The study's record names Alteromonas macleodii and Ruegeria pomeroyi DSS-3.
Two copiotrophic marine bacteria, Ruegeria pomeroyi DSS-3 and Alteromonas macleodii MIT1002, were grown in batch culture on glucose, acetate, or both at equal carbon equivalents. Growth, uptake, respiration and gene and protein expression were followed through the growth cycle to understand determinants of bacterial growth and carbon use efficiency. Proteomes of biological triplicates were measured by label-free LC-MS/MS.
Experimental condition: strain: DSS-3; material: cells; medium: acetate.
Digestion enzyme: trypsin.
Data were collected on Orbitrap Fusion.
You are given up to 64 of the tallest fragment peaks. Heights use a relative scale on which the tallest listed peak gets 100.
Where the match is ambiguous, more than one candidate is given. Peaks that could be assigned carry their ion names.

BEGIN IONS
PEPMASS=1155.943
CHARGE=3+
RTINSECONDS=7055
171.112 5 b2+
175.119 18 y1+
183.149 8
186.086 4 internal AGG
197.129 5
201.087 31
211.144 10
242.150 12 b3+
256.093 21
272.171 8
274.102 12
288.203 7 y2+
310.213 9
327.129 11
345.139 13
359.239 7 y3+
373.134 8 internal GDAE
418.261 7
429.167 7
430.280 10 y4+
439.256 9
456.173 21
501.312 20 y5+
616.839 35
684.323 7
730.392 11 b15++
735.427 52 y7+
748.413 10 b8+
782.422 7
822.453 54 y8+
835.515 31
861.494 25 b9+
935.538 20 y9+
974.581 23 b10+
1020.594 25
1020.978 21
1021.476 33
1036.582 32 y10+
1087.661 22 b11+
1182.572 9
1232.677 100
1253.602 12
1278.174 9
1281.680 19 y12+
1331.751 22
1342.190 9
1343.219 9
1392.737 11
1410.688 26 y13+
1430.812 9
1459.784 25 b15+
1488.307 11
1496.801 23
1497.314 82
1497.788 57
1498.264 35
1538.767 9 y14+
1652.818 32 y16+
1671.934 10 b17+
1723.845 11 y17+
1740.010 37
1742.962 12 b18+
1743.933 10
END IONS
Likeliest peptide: AVALGAQHILLGDAEIVAAGGQENMTLSPHAAALR, high, 99%
Explained intensity: 38%; Bonds covered: 22 of 34; Neutral mass: 3464.807 Da; Order not fixed by the main ion series: A1-V2, L4-H8, G12-E15, I16-V17, N24-M25, P29-H30